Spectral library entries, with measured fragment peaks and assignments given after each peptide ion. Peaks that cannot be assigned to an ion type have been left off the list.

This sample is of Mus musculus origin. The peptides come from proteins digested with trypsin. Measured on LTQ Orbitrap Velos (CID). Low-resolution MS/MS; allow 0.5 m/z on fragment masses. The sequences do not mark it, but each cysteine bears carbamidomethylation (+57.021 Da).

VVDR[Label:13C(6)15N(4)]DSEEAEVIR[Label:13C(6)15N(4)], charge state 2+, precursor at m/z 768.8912
397.37 | 0.228 "y3+";
526.44 | 0.086 "y4+";
567.37 | 0.111 "a5+";
595.37 | 0.378 "b5+";
596.40 | 0.148 "b5+ isotope";
597.46 | 0.651 "y5+";
598.43 | 0.121 "y5+ isotope";
603.41 | 0.199 "y10-H2O++";
612.27 | 1.000 "y10++";
682.48 | 0.081 "b6+";
726.50 | 0.549 "y6+";
727.55 | 0.125 "y6+ isotope";
811.53 | 0.338 "b7+";
812.51 | 0.081 "b7+ isotope";
855.55 | 0.077 "y7+";
924.49 | 0.085 "y8-H2O+";
940.49 | 0.417 "b8+";
941.65 | 0.178 "b8+ isotope";
942.57 | 0.642 "y8+";
943.60 | 0.303 "y8+ isotope";
1011.59 | 0.164 "b9+";
1057.56 | 0.319 "y9+";
1058.55 | 0.150 "y9+ isotope";
1140.60 | 0.482 "b10+";
1141.57 | 0.292 "b10+ isotope";
1239.64 | 0.245 "b11+";
1240.58 | 0.108 "b11+ isotope";
1320.68 | 0.220 "y11-H2O+";
1352.74 | 0.160 "b12+";
1353.78 | 0.136 "b12+ isotope"
Posterior probability: 99%

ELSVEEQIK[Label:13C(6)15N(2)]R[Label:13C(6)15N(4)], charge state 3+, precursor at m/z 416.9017
185.11 | 0.093 "y1+";
215.15 | 0.158 "a2+";
225.16 | 0.089 "b2-H2O+";
243.13 | 0.103 "b2+";
321.31 | 0.158 "y2+";
336.28 | 0.486 "y8+++";
346.18 | 0.294 "y5++";
434.36 | 0.102 "y3+";
460.23 | 0.341 "y7++";
494.91 | 0.117 "y8-H2O++";
503.76 | 1.000 "y8++";
562.38 | 0.061 "y4+"
Posterior probability: 99%

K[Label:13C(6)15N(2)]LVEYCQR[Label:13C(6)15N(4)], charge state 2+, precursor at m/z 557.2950
250.34 | 0.079 "b2+";
331.38 | 0.091 "b3-H2O+";
349.37 | 0.092 "b3+";
450.44 | 0.054 "a4+";
460.37 | 0.143 "b4-H2O+";
473.35 | 0.156 "y3+";
478.38 | 0.069 "b4+";
623.57 | 0.130 "b5-H2O+";
636.40 | 0.602 "y4+";
637.47 | 0.166 "y4+ isotope";
765.47 | 0.663 "y5+";
766.46 | 0.179 "y5+ isotope";
864.55 | 1.000 "y6+";
865.54 | 0.352 "y6+ isotope";
977.62 | 0.510 "y7+";
978.62 | 0.246 "y7+ isotope"
Posterior probability: 99%

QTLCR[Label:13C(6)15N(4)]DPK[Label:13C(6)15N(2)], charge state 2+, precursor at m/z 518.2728
234.24 | 0.115 "y2-H2O+";
252.27 | 0.515 "y2+";
766.53 | 0.166 "b6-H2O+";
767.49 | 0.247 "b6-NH3+";
768.58 | 0.065 "b6-NH3+ isotope";
784.55 | 1.000 "b6+";
785.54 | 0.294 "b6+ isotope"
Posterior probability: 98%